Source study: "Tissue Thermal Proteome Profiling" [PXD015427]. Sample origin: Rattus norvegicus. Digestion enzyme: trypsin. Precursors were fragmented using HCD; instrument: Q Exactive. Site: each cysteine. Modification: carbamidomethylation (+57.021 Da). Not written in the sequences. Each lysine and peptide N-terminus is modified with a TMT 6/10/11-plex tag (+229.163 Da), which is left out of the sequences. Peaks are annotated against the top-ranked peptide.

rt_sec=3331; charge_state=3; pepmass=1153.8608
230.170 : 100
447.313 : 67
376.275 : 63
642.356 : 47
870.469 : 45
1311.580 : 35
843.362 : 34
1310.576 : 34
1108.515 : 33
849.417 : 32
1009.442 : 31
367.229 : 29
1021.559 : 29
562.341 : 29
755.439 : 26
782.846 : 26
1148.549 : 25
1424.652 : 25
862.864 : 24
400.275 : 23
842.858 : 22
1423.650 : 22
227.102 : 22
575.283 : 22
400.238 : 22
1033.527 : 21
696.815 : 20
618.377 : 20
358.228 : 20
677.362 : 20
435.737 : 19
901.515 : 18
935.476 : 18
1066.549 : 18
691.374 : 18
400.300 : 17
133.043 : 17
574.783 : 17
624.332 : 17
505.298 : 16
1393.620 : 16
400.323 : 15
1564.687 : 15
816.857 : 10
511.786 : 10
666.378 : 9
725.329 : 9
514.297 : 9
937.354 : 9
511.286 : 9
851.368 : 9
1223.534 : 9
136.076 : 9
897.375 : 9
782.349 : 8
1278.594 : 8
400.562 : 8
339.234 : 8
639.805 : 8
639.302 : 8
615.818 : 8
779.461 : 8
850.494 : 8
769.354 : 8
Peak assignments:
376.28  y1 +K
447.31  y2 +A
562.34  y3 +D
677.36  y4 +D
849.42  y6 +GD
1009.44  y7 +C
1108.52  y8 +V
1223.53  y9 +D
1310.58  y10 +S
1423.65  y11 +I
367.23  b1 +H
514.30  b2 +F
642.36  b3 +Q
755.44  b4 +I
870.47  b5 +D
435.74  b5 2+
1033.53  b6 +Y
1148.55  b7 +D
574.78  b7 2+
639.30  b8 2+ +E
696.82  b9 2+ +D
725.33  b10 2+ +G
782.35  b11 2+ +N
897.38  b13-NH3 2+
339.23  a1
133.04  C(cam) immonium
136.08  Y immonium
230.17  tag ion
575.28  b7 2+ isotope
639.81  b8 2+ isotope
1311.58  y10 isotope
1424.65  y11 isotope
Leading candidate: HFQIDYDEDGNCSLIISDVCGDDDAK (prob. 99%)
Mods: only the fixed ones | Error: -1.2 ppm | Intensity explained: 63% | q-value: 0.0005